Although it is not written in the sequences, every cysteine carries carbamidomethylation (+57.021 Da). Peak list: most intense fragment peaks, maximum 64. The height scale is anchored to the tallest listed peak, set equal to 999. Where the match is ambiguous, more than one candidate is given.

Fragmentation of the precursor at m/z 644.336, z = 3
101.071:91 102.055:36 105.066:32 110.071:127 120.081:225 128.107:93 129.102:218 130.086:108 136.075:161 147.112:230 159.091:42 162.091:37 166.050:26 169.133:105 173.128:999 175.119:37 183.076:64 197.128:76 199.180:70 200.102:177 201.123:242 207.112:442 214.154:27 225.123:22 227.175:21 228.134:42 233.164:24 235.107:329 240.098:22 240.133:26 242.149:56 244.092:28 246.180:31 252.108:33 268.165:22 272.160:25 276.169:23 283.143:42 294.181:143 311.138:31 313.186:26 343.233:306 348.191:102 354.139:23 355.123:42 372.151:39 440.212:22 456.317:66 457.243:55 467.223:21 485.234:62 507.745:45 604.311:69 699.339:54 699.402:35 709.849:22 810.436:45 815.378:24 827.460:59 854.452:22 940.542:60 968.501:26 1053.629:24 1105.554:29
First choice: SIAQLNAQHNHIFYFK (confidence 50%); SIAQLNAQHNHLFYFK (confidence 50%)
Mass alone cannot separate the I and L versions.
Precursor neutral mass: 1929.986 Da
Fragment ions for the first candidate:
101.071,imm. Q
110.071,imm. H
120.081,imm. F
129.102,y1-H2O+
130.086,y1-NH3+
136.075,imm. Y
147.112,y1+
173.128,a2+
200.102,internal-AQ
201.123,b2+
214.154,internal-QL-CO
228.134,internal-LN
242.149,internal-QL
252.108,internal-HN
272.160,b3+
276.169,y2-H2O+
283.143,internal-FY-CO
294.181,y2+
311.138,internal-FY
313.186,internal-IAQ
440.212,y3-NH3+
457.243,y3+
604.311,y4+
709.849,y11++
854.452,y6+
968.501,y7+
1105.554,y8+

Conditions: In terms of species, the sample is from Rattus norvegicus. Sample conditions: method: nanoLC-MS/MS, data-dependent acquisition, label-free. Protein digestion was performed with trypsin.